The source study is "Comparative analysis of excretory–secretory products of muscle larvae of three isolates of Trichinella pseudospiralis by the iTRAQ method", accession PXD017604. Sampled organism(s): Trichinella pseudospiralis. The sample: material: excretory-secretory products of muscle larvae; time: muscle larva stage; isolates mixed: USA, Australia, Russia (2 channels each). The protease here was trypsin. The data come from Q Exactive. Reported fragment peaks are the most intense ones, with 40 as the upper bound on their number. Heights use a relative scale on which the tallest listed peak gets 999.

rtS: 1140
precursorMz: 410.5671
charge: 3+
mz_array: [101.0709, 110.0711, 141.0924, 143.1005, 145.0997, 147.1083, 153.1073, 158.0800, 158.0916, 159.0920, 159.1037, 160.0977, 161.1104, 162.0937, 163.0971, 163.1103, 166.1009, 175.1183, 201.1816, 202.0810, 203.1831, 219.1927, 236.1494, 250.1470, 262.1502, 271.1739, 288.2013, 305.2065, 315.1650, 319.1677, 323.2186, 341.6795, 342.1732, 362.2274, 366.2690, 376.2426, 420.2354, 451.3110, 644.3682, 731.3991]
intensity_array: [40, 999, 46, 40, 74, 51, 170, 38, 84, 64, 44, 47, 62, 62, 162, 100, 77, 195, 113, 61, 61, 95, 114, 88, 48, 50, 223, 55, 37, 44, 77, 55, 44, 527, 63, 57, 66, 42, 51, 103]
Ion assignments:
175.1183	y1
288.2013	y2
644.3682	y5
731.3991	y6
362.2274	b1
250.1470	b2²⁺
158.0916	y1-NH3
271.1739	y2-NH3
341.6795	b4-H2O²⁺
342.1732	b4-NH3²⁺
202.0810	SN internal
315.1650	SNL internal
110.0711	Imm-H
Match: [iTRAQ8plex]-GHSNLEIR (prob. 99%)
Modified residues: an iTRAQ 8-plex tag on the N-terminus
Elemental formula: C45[13C]7H88N17[15N]O16
Monoisotopic mass: 1228.6831 Da
Explained intensity: 57%
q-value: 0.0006
Precursor neutral mass: 1228.679 Da
Stretches of unproven order: N4-E6